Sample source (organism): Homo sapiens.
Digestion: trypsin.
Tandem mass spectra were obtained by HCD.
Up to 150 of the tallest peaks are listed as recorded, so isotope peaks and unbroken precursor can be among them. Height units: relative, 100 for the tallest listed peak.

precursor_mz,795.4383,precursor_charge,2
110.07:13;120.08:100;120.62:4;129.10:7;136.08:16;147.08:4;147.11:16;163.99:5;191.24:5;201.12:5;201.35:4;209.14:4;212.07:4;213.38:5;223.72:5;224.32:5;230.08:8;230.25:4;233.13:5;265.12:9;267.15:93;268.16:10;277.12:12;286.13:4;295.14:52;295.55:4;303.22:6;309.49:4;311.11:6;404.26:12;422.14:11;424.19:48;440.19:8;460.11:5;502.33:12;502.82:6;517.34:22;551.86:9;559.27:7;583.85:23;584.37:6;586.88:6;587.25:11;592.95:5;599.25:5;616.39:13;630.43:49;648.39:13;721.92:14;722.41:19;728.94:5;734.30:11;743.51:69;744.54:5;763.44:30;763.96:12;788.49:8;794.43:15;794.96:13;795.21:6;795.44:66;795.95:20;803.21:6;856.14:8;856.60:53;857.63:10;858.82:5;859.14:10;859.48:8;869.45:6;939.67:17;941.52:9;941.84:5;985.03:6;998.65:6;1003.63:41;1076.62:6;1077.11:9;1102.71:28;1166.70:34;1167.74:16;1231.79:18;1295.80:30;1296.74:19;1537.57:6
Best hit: FFEYM[Oxidation]IILLTRK - 99%
Mods: oxidation on M5
Calculated monoisotopic mass: 1588.8687 Da
Mass error: -4.2 ppm
Explained intensity: 59%
Backbone bonds with an ion: 10 of 11
Stretches of unproven order: none
Peak labels: [(147.11, "y1"), (303.22, "y2"), (404.26, "y3"), (517.34, "y4"), (630.43, "y5"), (743.51, "y6"), (856.60, "y7"), (1003.63, "y8"), (1166.70, "y9"), (583.85, "y9++"), (295.14, "b2"), (424.19, "b3"), (587.25, "b4"), (129.10, "y1-H2O"), (267.15, "a2"), (763.44, "precursor-CH4SO++"), (795.44, "precursor++"), (277.12, "int(FE)"), (120.08, "immonium F"), (136.08, "immonium Y"), (268.16, "a2 13C"), (795.95, "precursor++ 13C")]